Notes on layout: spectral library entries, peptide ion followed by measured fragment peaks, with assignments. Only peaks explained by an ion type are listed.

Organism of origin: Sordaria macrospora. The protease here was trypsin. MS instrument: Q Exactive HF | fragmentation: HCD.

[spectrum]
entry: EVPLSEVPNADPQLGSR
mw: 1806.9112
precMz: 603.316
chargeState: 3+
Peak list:
158.092; 4 (y(1)-17) | 175.119; 12 (y(1)) | 183.150; 19 (internal PL-28) | 201.124; 37 (a(2)) |
211.108; 4 (b(2)-18) | 211.144; 15 (internal PL) | 212.103; 17 (internal PN) | 226.120; 6 (internal PQ) |
229.118; 7 (b(2)) | 283.141; 4 (internal PNA) | 298.177; 12 (a(3)) | 308.163; 3 (b(3)-18) |
316.153; 4 (internal SEV) | 319.173; 14 (y(3)) | 398.168; 18 (internal PNAD) | 415.235; 3 (y(4)-17) |
427.219; 30 (internal PLSE) | 432.256; 16 (y(4)) | 498.294; 6 (a(5)) | 508.280; 3 (b(5)-18) |
526.288; 16 (b(5)) | 560.314; 13 (y(5)) | 657.370; 100 (y(6)) | 772.394; 5 (y(7)) |
843.440; 7 (y(8)) | 957.475; 5 (y(9)) | 1054.521; 19 (y(10))
Conf.: confident

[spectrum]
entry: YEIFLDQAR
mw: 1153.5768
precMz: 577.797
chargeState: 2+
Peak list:
86.097; 47 (immonium L/I) | 102.055; 4 (immonium E) | 120.081; 24 (immonium F) | 136.076; 100 (immonium Y) |
175.120; 15 (y(1)) | 233.165; 12 (internal IF-28) | 261.161; 6 (internal IF) | 265.119; 74 (a(2)) |
293.114; 71 (b(2)) | 315.130; 3 (internal DQA) | 374.215; 30 (y(3)) | 406.197; 5 (b(3)) |
489.241; 20 (y(4)) | 602.327; 34 (y(5)) | 749.396; 59 (y(6)) | 862.481; 45 (y(7)) |
991.520; 7 (y(8))
Conf.: confident

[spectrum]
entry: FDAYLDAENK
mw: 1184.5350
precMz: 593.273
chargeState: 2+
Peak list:
84.045; 6 (immonium E-18) | 84.082; 12 (immonium K-17) | 86.097; 13 (immonium L/I) | 88.040; 3 (immonium D) |
102.055; 3 (immonium E) | 120.081; 100 (immonium F) | 129.103; 20 (y(1)-18) | 130.087; 3 (y(1)-17) |
136.076; 26 (immonium Y) | 147.113; 5 (y(1)) | 159.077; 4 (internal DA-28) | 187.072; 4 (internal DA) |
229.119; 3 (internal LD) | 235.108; 34 (a(2)) | 244.129; 6 (y(2)-17) | 261.156; 23 (y(2)) |
263.103; 64 (b(2)) | 300.157; 2 (internal LDA) | 316.115; 3 (internal DAE) | 334.140; 18 (b(3)) |
350.134; 3 (internal DAY) | 372.186; 5 (y(3)-18) | 390.198; 7 (y(3)) | 461.238; 19 (y(4)) |
463.219; 6 (internal DAYL) | 576.266; 18 (y(5)) | 689.350; 19 (y(6)) | 852.408; 10 (y(7)) |
923.447; 11 (y(8)) | 1038.479; 5 (y(9))
Conf.: confident

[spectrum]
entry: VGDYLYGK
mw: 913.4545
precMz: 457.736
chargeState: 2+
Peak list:
72.082; 100 (immonium V) | 84.082; 5 (immonium K-17) | 86.097; 9 (immonium L/I) | 129.103; 14 (a(2)) |
130.086; 1 (y(1)-17) | 136.076; 23 (immonium Y) | 147.113; 7 (y(1)) | 157.098; 10 (b(2)) |
186.125; 2 (y(2)-18) | 204.135; 22 (y(2)) | 249.160; 6 (internal YL-28) | 251.103; 5 (internal DY-28) |
272.125; 6 (b(3)) | 277.156; 3 (internal YL) | 279.098; 9 (internal DY) | 336.120; 24 (internal GDY) |
367.198; 30 (y(3)) | 392.180; 2 (internal DYL) | 449.204; 7 (internal GDYL) | 480.282; 7 (y(4)) |
643.345; 3 (y(5)) | 758.367; 2 (y(6)) | 815.395; 12 (y(7))
Conf.: confident

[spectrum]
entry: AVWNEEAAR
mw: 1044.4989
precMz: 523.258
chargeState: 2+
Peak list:
102.056; 3 (immonium E) | 143.118; 66 (a(2)) | 159.092; 100 (immonium W) | 171.113; 13 (b(2)) |
175.119; 21 (y(1)) | 246.157; 8 (y(2)) | 317.194; 32 (y(3)) | 446.237; 20 (y(4)) |
575.280; 26 (y(5)) | 672.294; 5 (y(6)-17) | 689.324; 47 (y(6)) | 875.405; 40 (y(7))
Conf.: confident